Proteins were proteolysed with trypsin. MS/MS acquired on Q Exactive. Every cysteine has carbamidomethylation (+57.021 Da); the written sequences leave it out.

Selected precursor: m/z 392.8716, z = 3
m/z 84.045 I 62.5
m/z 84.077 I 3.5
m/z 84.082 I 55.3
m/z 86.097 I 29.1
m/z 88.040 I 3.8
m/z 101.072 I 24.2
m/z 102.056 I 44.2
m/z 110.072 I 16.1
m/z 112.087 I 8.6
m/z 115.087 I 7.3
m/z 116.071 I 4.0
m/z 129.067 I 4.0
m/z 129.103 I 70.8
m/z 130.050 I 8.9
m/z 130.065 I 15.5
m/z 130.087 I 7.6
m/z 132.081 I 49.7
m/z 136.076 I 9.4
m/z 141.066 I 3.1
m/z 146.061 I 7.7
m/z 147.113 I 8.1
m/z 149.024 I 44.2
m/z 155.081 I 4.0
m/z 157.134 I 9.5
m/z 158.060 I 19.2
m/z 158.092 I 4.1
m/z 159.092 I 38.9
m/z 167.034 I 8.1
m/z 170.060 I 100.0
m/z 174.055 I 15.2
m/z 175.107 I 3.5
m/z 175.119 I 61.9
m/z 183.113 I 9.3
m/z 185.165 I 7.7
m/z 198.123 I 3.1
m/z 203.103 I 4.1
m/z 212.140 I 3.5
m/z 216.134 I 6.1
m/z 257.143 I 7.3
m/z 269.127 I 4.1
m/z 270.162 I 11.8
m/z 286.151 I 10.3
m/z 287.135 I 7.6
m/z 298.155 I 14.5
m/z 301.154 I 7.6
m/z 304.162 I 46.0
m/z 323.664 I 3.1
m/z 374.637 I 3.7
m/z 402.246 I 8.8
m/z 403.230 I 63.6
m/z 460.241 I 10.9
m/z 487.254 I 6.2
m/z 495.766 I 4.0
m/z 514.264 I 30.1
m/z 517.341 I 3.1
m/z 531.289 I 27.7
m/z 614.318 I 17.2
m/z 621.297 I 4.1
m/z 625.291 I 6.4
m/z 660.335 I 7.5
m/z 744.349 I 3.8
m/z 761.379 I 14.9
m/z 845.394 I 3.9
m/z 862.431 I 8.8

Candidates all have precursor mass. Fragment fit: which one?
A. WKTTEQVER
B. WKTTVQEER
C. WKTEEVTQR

The answer is A. Matched b and y ions stand at 10 for A, 7 for B and 5 for C.

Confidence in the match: almost certain, 99%
Fragment ions:
y1+	175.119
y2+	304.162
y3+	403.230
y4+	531.289
y5+	660.335
y6+	761.379
y7+	862.431
y8++	495.766
b2++	158.092
b5++	323.664
y2-H2O+	286.151
y2-NH3+	287.135
y4-NH3+	514.264
y4-H2O++	257.143
y6-NH3+	744.349
y7-NH3+	845.394
y8-NH3++	487.254
b2-NH3+	298.155
int. KTTE	460.241
immonium E-H2O	84.045
immonium K-NH3	84.082
immonium Q	101.072
immonium E	102.056
immonium R-NH3	112.087
immonium W	159.092